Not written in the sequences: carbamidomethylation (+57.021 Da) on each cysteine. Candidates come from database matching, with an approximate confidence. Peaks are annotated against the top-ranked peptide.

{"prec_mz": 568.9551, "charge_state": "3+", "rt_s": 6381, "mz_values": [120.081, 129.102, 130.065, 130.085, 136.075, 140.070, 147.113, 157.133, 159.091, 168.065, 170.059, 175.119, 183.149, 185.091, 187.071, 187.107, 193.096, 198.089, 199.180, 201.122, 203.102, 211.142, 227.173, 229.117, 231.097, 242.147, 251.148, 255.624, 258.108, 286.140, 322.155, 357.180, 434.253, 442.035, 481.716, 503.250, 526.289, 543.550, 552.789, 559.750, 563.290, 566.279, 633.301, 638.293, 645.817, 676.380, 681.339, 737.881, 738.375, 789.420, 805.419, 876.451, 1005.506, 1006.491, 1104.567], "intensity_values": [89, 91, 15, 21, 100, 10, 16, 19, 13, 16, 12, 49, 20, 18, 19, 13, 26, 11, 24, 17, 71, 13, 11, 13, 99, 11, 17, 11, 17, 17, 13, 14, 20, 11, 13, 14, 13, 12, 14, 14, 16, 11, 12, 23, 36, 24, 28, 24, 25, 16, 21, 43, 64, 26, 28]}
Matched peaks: y1 +R = 175.12; y3 +KM = 434.25; y4 +E = 563.29; y5 +L = 676.38; y6 +E = 805.42; y7 +A = 876.45; y8 +E = 1005.51; y8++ = 503.25; y9 +V = 1104.57; y9++ = 552.79; y11++ +GE = 645.82; y12++ +A = 681.34; y13++ +L = 737.88; b2 +TE = 231.10; a2 = 203.10; int LAG = 242.15; int AGE = 258.11; int GEV = 286.14
First choice: TELAGEVEAELEKMR, secure, 99%
Mods: none | Precursor error: +2.0 ppm | Share of listed intensity explained: 42% | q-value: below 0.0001 | Organism: Bacillus atrophaeus | Residues whose order the peaks leave open: T1-E2, G5-E6, K13-M14

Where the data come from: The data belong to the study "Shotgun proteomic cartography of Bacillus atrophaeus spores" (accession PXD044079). The sample material stems from Bacillus atrophaeus ATCC 9372. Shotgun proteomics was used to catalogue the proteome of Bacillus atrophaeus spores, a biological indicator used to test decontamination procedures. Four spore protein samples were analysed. Sample details: strain: ATCC 9372; material: spores; extract: SDS-PAGE single band, trypsin digest. Peptides were generated by digestion with trypsin. Instrument used: Q Exactive HF.